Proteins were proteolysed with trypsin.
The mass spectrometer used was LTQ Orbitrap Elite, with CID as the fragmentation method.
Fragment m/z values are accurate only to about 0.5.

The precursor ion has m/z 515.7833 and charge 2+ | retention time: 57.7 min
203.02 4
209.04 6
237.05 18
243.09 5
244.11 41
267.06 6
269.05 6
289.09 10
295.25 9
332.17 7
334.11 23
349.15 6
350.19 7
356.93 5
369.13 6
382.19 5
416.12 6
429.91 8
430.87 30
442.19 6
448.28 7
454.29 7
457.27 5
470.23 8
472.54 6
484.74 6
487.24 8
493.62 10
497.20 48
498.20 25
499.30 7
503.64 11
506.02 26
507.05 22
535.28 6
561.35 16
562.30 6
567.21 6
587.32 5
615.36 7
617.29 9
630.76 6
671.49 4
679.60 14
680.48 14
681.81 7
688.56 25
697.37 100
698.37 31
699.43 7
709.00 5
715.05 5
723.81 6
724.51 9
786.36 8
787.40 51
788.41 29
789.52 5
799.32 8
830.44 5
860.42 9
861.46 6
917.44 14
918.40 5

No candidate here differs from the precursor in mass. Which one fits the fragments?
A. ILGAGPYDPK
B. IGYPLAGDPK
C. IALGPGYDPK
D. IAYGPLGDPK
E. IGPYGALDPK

(B)
Compare the matched b and y ions: 3 for A, 11 for B, 3 for C, 5 for D and 7 for E.

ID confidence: firm, 99%
Assigned peaks: y2 at 244.11 | y4 at 416.12 | y5 at 487.24 | y7 at 697.37 | y7^2 at 349.15 | y8 at 860.42 | y8^2 at 430.87 | y9 at 917.44 | b3 at 334.11 | b6 at 615.36 | b8 at 787.40 | y5-NH3 at 470.23 | a6 at 587.32 | y7 M+1 at 698.37 | b8 M+1 at 788.41 | y8 M+1 at 861.46 | y9 M+1 at 918.40